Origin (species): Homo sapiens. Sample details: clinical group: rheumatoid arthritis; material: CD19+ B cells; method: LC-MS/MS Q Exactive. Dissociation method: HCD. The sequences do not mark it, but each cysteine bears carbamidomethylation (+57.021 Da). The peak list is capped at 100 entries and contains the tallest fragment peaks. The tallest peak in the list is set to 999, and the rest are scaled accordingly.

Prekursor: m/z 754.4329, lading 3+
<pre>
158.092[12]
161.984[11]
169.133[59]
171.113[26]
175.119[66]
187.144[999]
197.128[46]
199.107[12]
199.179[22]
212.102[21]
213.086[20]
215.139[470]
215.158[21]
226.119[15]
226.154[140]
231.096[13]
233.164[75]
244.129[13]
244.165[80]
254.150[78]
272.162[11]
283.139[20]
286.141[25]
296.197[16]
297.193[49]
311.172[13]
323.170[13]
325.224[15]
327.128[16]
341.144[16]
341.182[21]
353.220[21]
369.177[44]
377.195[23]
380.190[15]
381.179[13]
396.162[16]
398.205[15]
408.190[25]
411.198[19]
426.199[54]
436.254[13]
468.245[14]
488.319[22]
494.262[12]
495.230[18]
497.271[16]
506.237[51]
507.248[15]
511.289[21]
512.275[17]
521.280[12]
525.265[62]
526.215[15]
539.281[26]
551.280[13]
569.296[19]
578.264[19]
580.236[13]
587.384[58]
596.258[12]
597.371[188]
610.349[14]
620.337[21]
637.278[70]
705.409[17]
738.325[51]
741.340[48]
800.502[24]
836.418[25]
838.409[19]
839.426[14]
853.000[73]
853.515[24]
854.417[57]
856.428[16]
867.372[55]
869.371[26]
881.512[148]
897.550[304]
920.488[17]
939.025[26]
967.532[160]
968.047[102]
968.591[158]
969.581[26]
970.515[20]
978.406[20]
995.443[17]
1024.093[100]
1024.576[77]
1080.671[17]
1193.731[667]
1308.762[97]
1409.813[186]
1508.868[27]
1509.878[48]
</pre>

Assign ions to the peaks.
187.14,a(2)
1193.73,y(11)
215.14,b(2)
897.55,y(8)
597.37,y(11)++
1409.81,y(13)
967.53,y(19)++
968.59,y(9)
881.51,y(17)++
226.15,int(PK)
1024.09,y(20)++
1308.76,y(12)
254.15,int(GPV)
853.00,y(16)++
587.38,y(5)
297.19,int(PKA)
1509.88,y(14) 13C
197.13,b(2)-H2O
369.18,int(DGPV)
1508.87,y(14)
939.03,y(18)++
539.28,b(6)-H2O
171.11,int(LG)
286.14,int(LGD)
800.50,y(7)
488.32,y(4)
353.22,int(GPVV)
212.10,int(PN)
341.18,int(DPK)
283.14,int(APN)
213.09,int(DP)
705.41,y(13)++
296.20,int(PVV)
327.13,int(GDGP)
311.17,int(PNV)

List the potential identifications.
{"TLLGDGPVVTDPKAPNVVVTRL": "99%"}

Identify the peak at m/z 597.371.
It is y(11)++ at m/z 597.371: the last 11 residues (PKAPNVVVTRL), charge 2+.

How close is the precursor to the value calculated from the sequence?
m/z (calc) = 754.4336; error = -1.0 ppm.

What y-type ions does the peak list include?
y4, y5, y7, y8, y9, y11, y12, y13, y14, y16, y17, y18, y19 and y20.

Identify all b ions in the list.
b2.